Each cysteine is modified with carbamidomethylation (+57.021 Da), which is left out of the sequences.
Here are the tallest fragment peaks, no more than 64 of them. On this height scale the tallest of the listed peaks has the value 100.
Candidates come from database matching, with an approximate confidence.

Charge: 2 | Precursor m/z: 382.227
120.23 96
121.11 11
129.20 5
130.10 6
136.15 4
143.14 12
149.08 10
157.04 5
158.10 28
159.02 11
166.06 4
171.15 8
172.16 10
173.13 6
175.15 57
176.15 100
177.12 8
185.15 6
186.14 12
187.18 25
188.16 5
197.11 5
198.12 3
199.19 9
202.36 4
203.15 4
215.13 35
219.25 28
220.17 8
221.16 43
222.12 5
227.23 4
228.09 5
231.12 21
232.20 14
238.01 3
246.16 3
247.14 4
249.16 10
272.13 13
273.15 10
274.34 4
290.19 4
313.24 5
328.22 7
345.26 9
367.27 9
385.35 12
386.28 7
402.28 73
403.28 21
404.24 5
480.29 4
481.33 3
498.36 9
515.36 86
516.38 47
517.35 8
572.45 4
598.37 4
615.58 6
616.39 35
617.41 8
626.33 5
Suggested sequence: FTLGIGR (confidence 99%)
Modifications: none | Molecular formula: C35H58N10O9 | Monoisotopic mass: 762.4388 Da | Intensity explained: 44% | Measured neutral mass: 762.439 Da | Residues whose order the peaks leave open: none
Fragment matches: y1 = 175.15; y2 = 232.20; y3 = 345.26; y4 = 402.28; y5 = 515.36; y6 = 616.39; b2 = 249.16; y1-NH3 = 158.10; y2-NH3 = 215.13; y3-NH3 = 328.22; y5-NH3 = 498.36; y6-H2O = 598.37; b2-H2O = 231.12; a2 = 221.16; y4 13C = 403.28; y6 13C = 617.41

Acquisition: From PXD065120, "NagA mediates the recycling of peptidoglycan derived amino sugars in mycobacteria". The sample was sourced from Mycolicibacterium smegmatis. Sample details: material: whole cells; medium: Middlebrook 7H9; time: mid-exponential phase (OD600 0.8); genotype: wild type. Enzyme: trypsin. Spectra were acquired on Orbitrap Fusion. The fragment scans are low resolution (about ±0.5 m/z).